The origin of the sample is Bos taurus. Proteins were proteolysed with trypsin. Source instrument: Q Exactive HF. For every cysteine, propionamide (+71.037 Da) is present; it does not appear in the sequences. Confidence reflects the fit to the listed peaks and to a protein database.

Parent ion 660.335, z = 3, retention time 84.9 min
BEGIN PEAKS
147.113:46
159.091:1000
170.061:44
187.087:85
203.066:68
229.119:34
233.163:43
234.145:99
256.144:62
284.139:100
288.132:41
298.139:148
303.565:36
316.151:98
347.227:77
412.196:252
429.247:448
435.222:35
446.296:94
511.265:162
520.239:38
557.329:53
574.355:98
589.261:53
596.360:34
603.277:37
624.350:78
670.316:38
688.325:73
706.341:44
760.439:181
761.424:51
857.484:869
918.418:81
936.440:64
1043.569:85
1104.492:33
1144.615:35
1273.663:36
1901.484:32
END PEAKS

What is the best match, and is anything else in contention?
1. N[Deamidated]SLFGSVETWPWQVLSK, 0.99

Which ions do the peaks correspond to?
159.091 is imm(W); 857.484 is y7; 429.247 is y7^2; 412.196 is PWQ internal; 760.439 is y6; 511.265 is PWQV internal; 298.139 is b3-H2O; 284.139 is WP internal; 234.145 is y2; 574.355 is y5; 316.151 is b3; 446.296 is y4; 1043.569 is y8; 918.418 is b9-H2O; 624.350 is PWQVL internal; 347.227 is y3; 688.325 is b7-H2O; 203.066 is b2; 936.440 is b9; 256.144 is WP-CO internal; 557.329 is y5-NH3; 589.261 is b6-H2O; 147.113 is y1; 706.341 is b7; 288.132 is TW internal; 520.239 is b5; 1273.663 is y10; 1144.615 is y9; 229.119 is VE internal; 1104.492 is b10-H2O

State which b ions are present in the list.
b2, b3, b5, b7 and b9.

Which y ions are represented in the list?
y1, y2, y3, y4, y5, y6, y7, y8, y9 and y10.